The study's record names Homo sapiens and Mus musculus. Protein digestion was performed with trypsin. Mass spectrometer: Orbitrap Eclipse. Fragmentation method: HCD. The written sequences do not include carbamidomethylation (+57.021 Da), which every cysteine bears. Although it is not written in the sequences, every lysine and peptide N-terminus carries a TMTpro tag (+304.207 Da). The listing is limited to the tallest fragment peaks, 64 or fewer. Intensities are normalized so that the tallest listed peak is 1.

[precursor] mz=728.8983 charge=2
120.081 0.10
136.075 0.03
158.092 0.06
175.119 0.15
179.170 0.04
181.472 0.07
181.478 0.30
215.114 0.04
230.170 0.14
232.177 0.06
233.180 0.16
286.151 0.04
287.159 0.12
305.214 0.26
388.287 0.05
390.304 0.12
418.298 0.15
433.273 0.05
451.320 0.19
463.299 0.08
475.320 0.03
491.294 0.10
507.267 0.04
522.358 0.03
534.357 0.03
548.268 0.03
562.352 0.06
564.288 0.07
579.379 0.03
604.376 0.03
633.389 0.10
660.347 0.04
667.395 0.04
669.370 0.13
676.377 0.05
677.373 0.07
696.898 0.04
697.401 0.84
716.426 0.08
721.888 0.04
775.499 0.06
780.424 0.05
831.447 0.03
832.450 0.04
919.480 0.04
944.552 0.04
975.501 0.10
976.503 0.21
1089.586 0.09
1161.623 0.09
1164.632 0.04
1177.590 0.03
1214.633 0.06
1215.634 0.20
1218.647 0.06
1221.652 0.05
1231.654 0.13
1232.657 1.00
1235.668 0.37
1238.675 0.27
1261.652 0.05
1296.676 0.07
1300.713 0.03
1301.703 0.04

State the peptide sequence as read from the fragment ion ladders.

The neutral mass calculated from the precursor m/z 728.8983 and charge 2+ is 1455.782 Da.

Series: y; read from: C-terminus; start: water plus a proton (19.018):
y1 175.119: +156.101 = R
y? 507.267: +332.148 = an open gap
y? 564.288: +57.021 = G
y? 677.373: +113.085 = L/I
Whole peptide (MH+) minus the last y ion: 779.42 = an open gap

b series from the N-terminal end, starting value H+ (1.007):
b1 418.298: +417.291 = L/I with the terminal +304.21
b2 475.320: +57.022 = G
b3 562.352: +87.032 = S
b4 633.389: +71.037 = A
b5 780.424: +147.035 = M(+15.99)

The steps fix LGSAM(ox)LG{332.148}R, where a mass stands for residues that they leave open. L stands for leucine or isoleucine, which have the same mass.

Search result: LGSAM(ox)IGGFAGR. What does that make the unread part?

332.148 = GFAG (calculated 332.148)
Its calculated mass is 1455.783 Da, and the precursor gives 1455.782.

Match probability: 99%
Matched peaks:
120.081	immonium F
158.092	y1-NH3
175.119	y1
215.114	y2-NH3
286.151	y3-NH3
305.214	tag ion
390.304	a1
418.298	b1
475.320	b2
507.267	y5
534.357	a3
562.352	b3
564.288	y6
633.389	b4
660.347	y7-NH3
677.373	y7
696.898	precursor-CH4SO++
716.426	b5-CH4SO
780.424	b5
831.447	y9-CH4SO
975.501	y11-CH4SO